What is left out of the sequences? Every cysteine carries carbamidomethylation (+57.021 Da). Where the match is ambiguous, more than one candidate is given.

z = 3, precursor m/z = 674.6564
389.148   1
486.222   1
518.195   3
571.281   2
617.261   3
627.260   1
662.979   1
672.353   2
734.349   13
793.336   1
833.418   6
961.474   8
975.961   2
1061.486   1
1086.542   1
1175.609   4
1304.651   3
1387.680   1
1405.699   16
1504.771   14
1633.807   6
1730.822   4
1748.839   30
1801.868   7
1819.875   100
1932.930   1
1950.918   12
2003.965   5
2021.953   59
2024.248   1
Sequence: AMADEVTEK(hib)QVYDAHTK
Reliability: 0.90
Mods: hydroxyisobutyrylation on K9 | Explained intensity: 95% | Bond coverage: 12 of 16 | Source protein: Caveolin-1 (Cav1, P49817) | Organism: Mus musculus | Order taken from the database: D13-K17
Labelled peaks: 571.281 = y5, 734.349 = y6, 833.418 = y7, 961.474 = y8, 1175.609 = y9, 1304.651 = y10, 1405.699 = y11, 1504.771 = y12, 1633.807 = y13, 1748.839 = y14, 1819.875 = y15, 1950.918 = y16, 975.961 = y16 2+, 389.148 = b4, 518.195 = b5, 617.261 = b6, 1061.486 = b9, 1387.680 = y11-H2O, 1730.822 = y14-H2O, 1801.868 = y15-H2O, 2021.953 = prec

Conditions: Organism of origin: Mus musculus. Experimental condition: material: kidney. The digest was prepared with trypsin. Mass spectrometer: timsTOF Pro. Where isotope peaks gave a fragment's charge, it was converted to its singly charged m/z.